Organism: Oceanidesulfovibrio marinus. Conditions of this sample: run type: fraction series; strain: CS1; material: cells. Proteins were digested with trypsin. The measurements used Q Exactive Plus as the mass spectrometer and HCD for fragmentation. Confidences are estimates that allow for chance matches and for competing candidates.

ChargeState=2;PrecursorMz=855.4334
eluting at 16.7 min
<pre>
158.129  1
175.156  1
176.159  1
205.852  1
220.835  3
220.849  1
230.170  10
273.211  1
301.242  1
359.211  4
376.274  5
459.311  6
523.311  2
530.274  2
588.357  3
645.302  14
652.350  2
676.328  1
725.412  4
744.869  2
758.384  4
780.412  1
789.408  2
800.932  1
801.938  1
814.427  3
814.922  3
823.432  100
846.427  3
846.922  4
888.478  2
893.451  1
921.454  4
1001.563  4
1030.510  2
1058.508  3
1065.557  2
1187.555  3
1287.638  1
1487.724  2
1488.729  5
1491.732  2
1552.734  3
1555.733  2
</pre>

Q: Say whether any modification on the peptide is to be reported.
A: Yes, the peptide carries a TMT 6/10/11-plex tag on the N-terminus, oxidation on M9 and a TMT 6/10/11-plex tag on K10.

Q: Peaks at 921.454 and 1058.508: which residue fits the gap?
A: gap=137.054; residue=histidine (H); residue mass=137.059

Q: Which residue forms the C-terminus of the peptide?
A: Lysine, K.

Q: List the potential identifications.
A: [TMT6plex]-EGNDLYHEM[Oxidation]K[TMT6plex]
Probability correct: 99%

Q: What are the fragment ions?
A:
intact tag 230.17
b1 359.21
y1 376.27
y2-CH4SO 459.31
y2 523.31
b3 530.27
y3-CH4SO 588.36
b4 645.30
y3 652.35
y9++ 676.33
y4-CH4SO 725.41
b5 758.38
y4 789.41
precursor-CH4SO++ 823.43
precursor-H2O++ 846.43
precursor-NH3++ 846.92
y5-CH4SO 888.48
a6 893.45
b6 921.45
y6-CH4SO 1001.56
a7 1030.51
b7 1058.51
y6 1065.56
b8 1187.56

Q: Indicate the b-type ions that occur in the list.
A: b1, b3, b4, b5, b6, b7 and b8.

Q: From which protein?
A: F0F1 ATP synthase subunit beta (DQK91_23480, A0A6P1ZCF9), residues 111 to 120; the same sequence is also encoded elsewhere (other genes: 1).

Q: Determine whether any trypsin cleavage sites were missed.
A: No, none.

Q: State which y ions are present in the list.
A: y1, y2, y3, y4, y6 and y9.